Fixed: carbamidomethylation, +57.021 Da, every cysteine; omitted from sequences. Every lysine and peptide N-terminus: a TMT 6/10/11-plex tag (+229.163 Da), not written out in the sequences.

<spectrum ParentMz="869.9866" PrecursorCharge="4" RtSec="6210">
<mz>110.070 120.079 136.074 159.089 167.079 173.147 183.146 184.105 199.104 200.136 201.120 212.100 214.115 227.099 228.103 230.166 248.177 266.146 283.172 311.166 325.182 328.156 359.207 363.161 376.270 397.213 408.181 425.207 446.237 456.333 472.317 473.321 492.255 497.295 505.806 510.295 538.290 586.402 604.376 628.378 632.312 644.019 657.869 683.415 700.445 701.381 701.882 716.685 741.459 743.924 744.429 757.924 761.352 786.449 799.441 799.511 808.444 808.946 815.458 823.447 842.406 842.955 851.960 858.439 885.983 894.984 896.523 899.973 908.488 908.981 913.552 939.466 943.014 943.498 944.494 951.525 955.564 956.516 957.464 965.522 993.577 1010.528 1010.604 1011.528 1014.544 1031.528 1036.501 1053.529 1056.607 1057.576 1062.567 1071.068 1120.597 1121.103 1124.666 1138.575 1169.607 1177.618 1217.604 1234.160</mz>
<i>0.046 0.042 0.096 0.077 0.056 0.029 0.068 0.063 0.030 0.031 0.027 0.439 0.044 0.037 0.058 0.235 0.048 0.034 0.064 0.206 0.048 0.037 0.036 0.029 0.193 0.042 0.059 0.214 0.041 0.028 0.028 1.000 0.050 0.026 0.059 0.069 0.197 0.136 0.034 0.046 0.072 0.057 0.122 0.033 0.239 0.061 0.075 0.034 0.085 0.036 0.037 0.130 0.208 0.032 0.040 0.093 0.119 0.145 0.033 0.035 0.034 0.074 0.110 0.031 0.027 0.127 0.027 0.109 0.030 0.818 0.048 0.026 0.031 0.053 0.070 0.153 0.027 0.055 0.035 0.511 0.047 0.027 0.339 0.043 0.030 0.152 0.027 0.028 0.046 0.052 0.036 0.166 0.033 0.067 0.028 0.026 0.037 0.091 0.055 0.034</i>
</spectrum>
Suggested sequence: ESWEPVKSLTSNLPNVNLPNVNLPK, probability 0.99
PTMs: only the fixed ones; Formula: C149[13C]12H261N36[15N]3O45; Cleavages seen: 22 of 24; Species: Mus musculus; Order not shown by the fragments: P5-V6, P14-N15
Assigned peaks:
376.270,y1
473.321,y2
586.402,y3
700.445,y4
799.511,y5
913.552,y6
1010.604,y7
505.806,y7 2+
359.207,b1
446.237,b2
632.312,b3
761.352,b4
957.464,b6
657.869,b7 2+
701.381,b8 2+
757.924,b9 2+
808.444,b10 2+
851.960,b11 2+
908.981,b12 2+
965.522,b13 2+
1071.068,b15 2+
1120.597,b16 2+
1177.618,b17 2+
1234.160,b18 2+
683.415,y4-NH3
896.523,y6-NH3
993.577,y7-NH3
497.295,y7-NH3 2+
939.466,b6-H2O
799.441,b10-H2O 2+
842.955,b11-H2O 2+
899.973,b12-H2O 2+
956.516,b13-H2O 2+
184.105,PN-CO internal
199.104,EP-CO internal
201.120,SL internal
212.100,PN internal
214.115,NV internal
227.099,EP internal
311.166,PNV internal
325.182,NLP internal
328.156,NVN internal
425.207,PNVN internal
538.290,PNVNL internal
159.089,immonium W
230.166,cleaved tag
701.882,b8 2+ isotope
808.946,b10 2+ isotope
1121.103,b16 2+ isotope

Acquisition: Source species: Mus musculus. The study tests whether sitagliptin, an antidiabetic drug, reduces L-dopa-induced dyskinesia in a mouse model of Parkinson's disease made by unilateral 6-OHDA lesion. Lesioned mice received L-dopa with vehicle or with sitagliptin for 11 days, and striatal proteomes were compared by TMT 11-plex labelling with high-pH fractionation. The sample: run type: fraction series; material: striatum; mixed conditions: vehicle + L-dopa and sitagliptin + L-dopa; fraction: fraction 01. The protease used was trypsin. The measurements used Orbitrap Exploris 240 as the mass spectrometer and HCD for fragmentation.